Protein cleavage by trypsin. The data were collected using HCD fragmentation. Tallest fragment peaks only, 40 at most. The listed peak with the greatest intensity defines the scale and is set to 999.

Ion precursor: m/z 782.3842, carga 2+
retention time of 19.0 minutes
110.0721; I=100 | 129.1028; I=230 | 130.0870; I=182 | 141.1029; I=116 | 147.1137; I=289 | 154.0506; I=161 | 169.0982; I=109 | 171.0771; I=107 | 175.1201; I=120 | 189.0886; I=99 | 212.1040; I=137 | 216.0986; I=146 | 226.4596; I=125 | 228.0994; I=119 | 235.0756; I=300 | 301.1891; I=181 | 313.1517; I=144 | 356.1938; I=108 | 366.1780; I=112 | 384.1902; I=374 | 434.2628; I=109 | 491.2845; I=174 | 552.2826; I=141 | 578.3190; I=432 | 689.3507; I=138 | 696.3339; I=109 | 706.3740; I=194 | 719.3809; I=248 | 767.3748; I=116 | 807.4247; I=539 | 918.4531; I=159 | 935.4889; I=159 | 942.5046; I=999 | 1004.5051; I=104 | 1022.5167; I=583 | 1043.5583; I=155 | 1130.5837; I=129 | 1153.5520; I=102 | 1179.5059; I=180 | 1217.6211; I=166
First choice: TSGTSSTPASNPTSLR
Certainty: good, 90%
Alternatives: none
PTMs: none
Mass error: +0.1 ppm
Matched intensity: 25%
Bonds covered: 6 of 15
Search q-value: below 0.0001
Precursor neutral mass: 1562.754 Da
Stretches of unproven order: T1-S2, G3-T4, P8-L15
Annotated peaks:
m/z 175.12: y1
m/z 942.50: y9
m/z 1043.56: y10
m/z 1130.58: y11
m/z 1217.62: y12
m/z 189.09: b2
m/z 171.08: b2-H2O
m/z 228.10: b3-H2O
m/z 313.15: internal NPT